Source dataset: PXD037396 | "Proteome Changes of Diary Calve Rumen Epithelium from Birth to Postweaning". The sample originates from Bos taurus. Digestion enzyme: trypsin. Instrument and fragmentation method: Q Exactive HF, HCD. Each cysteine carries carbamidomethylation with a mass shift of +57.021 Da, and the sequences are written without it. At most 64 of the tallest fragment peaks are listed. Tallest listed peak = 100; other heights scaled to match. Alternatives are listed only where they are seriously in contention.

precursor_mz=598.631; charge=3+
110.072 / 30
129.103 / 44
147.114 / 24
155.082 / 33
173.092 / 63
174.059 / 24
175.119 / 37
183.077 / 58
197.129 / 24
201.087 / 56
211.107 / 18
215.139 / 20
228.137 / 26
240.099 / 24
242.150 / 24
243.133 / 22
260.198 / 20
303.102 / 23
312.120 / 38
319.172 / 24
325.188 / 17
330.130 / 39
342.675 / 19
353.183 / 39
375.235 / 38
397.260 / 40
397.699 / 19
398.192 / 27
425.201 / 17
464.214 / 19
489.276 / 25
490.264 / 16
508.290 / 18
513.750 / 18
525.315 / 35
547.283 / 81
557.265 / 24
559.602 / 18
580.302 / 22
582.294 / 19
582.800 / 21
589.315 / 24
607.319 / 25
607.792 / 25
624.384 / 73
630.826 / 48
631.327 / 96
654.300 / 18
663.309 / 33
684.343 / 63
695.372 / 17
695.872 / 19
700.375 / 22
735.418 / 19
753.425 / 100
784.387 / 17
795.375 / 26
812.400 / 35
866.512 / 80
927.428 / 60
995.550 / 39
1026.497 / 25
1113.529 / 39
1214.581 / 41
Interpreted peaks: y1 175.119; y3 375.235; y4 490.264; y5 547.283; y6 684.343; y6²⁺ 342.675; y7 812.400; y8 927.428; y8²⁺ 464.214; y9 1026.497; y9²⁺ 513.750; y10 1113.529; y10²⁺ 557.265; y11 1214.581; y11²⁺ 607.792; y12²⁺ 663.309; b2 228.137; y7-NH3 795.375; y7-H2O²⁺ 397.699; y7-NH3²⁺ 398.192; y12-H2O²⁺ 654.300; b2-NH3 211.107; int QLQ(-nh3) 353.183; H immonium 110.072
Proposed peptide: VQQLQ(-nh3)TSVDQHGDSLR [65%] / VQQ(-nh3)LQTSVDQHGDSLR [5%]
Too few site-determining ions to place the modification firmly.
Measured neutral mass: 1792.871 Da